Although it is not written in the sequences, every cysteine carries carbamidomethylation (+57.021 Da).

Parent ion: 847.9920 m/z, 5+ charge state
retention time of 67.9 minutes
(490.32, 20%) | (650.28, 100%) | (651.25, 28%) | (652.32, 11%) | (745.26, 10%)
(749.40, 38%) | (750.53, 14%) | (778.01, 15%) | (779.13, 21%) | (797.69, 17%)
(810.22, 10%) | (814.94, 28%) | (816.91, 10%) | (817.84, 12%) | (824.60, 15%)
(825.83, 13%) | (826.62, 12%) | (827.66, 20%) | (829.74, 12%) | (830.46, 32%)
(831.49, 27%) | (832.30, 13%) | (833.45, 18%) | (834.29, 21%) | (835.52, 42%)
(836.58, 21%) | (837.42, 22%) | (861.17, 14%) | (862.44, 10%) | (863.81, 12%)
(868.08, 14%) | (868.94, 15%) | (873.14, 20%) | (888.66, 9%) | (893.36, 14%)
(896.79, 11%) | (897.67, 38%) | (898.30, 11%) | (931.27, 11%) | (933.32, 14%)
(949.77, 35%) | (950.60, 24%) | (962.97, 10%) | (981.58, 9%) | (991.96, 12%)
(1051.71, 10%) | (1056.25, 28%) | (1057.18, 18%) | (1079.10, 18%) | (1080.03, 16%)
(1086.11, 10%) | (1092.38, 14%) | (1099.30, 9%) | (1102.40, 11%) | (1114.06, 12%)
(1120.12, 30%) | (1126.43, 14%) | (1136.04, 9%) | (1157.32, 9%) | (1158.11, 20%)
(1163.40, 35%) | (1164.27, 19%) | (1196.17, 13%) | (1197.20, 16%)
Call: unidentified

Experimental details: The sample was sourced from Homo sapiens. Protein digestion was performed with trypsin. Spectra from LTQ Orbitrap Elite, fragmentation method CID. Fragment m/z values are accurate only to about 0.5.